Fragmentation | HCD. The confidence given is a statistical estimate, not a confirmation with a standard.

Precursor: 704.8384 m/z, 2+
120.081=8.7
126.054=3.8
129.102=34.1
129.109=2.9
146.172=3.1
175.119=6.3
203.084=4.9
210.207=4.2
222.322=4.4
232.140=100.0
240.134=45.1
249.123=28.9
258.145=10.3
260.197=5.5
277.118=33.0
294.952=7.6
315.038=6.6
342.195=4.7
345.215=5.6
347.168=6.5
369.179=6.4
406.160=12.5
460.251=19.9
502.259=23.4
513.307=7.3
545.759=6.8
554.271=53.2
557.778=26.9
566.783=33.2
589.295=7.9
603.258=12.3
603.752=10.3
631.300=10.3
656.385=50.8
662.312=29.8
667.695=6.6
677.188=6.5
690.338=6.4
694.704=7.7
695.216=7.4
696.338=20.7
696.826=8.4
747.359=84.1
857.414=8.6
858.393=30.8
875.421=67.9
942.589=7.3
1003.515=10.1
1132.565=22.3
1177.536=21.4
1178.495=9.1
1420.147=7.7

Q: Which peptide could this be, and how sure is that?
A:
  FEEKQGTEIDGR, 99%

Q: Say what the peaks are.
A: 232.140 [y2]; 747.359 [y7]; 875.421 [y8]; 240.134 [int(EK-H2O)]; 566.783 [y10²⁺]; 277.118 [b2]; 858.393 [y8-NH3]; 662.312 [b5]; 249.123 [a2]; 557.778 [y10-H2O²⁺]; 502.259 [y9²⁺]; 1132.565 [y10]; 1177.536 [b10]; 460.251 [y4]; 406.160 [b3]; 631.300 [y11²⁺]; 258.145 [int(EK)]; 1003.515 [y9]; 120.081 [Imm-F]; 857.414 [y8-H2O]; 589.295 [y5]; 347.168 [y3]; 690.338 [y6]; 175.119 [y1]

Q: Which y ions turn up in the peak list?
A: y1, y2, y3, y4, y5, y6, y7, y8, y9, y10 and y11.

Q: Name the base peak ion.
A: Assignment for m/z 232.140: y2, i.e. the last 2 residues (GR), charge 1+.